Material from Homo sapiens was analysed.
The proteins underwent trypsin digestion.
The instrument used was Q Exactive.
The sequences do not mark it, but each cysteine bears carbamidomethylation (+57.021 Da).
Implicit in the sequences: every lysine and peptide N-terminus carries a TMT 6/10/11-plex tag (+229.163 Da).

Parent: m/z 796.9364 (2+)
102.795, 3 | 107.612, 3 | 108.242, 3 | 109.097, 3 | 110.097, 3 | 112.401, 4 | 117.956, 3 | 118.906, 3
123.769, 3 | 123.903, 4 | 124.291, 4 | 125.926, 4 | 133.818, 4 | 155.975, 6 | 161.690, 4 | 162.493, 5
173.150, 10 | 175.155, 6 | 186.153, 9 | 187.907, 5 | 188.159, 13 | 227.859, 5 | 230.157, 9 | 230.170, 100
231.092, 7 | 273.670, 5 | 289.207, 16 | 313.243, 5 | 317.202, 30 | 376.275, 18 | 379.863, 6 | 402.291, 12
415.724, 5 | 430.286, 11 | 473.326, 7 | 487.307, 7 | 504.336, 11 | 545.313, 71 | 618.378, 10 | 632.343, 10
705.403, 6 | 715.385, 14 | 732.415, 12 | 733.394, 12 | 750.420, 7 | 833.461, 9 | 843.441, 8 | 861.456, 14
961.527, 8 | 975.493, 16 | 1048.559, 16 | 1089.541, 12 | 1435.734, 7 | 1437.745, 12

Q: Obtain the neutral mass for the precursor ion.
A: Take the m/z, subtract 1.00728, multiply what remains by 2, and you get 1591.858 Da.

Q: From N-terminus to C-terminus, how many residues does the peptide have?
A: 10 residues.

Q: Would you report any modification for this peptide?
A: Negative.

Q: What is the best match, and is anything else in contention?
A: SLDSTQNNQK
Conf.: confident, 99%
Not ruled out: none

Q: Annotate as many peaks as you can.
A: whole tag at 230.170; a1 at 289.207; b1 at 317.202; y1 at 376.275; a2 at 402.291; b2 at 430.286; y2-NH3 at 487.307; y2 at 504.336; b3 at 545.313; y3 at 618.378; b4 at 632.343; a5 at 705.403; b5-H2O at 715.385; y4 at 732.415; b5 at 733.394; a6 at 833.461; b6-H2O at 843.441; b6 at 861.456; y6 at 961.527; b7 at 975.493; y7 at 1048.559; b8 at 1089.541

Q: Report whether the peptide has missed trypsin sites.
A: No missed cleavages.

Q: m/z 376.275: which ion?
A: The m/z 376.275 peak is y1, meaning the last residue (K), charge 1+.

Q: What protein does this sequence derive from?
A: Sorting nexin-1 (SNX1, Q13596), residues 97 to 106.